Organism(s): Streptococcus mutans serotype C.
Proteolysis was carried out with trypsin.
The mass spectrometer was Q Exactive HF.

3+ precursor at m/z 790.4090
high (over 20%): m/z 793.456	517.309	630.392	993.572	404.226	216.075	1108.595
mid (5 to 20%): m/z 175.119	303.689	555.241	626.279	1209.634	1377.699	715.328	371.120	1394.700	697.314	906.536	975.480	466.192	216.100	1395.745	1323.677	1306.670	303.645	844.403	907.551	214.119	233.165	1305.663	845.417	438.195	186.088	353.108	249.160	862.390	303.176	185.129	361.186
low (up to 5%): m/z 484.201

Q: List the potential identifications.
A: EGDSLAAAFIANTDSIYILTQR (confidence 0.90)

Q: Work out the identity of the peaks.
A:
y1+ 175.119
LA internal 185.129
AN internal 186.088
AAA internal 214.119
y2+ 303.176
AAAF internal 361.186
b4-H2O+ 371.120
y3+ 404.226
b5-H2O+ 484.201
y4+ 517.309
b6-H2O+ 555.241
b7-H2O+ 626.279
y5+ 630.392
b8-H2O+ 697.314
b8+ 715.328
y6+ 793.456
b9+ 862.390
y7+ 906.536
b10+ 975.480
y8+ 993.572
y9+ 1108.595
y10+ 1209.634
y11-H2O+ 1305.663
y11-NH3+ 1306.670
y11+ 1323.677
y12-NH3+ 1377.699
y12+ 1394.700

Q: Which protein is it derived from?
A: DNA topoisomerase 4 subunit A (parC, A0AAX1K3Q6), residues 689 to 710.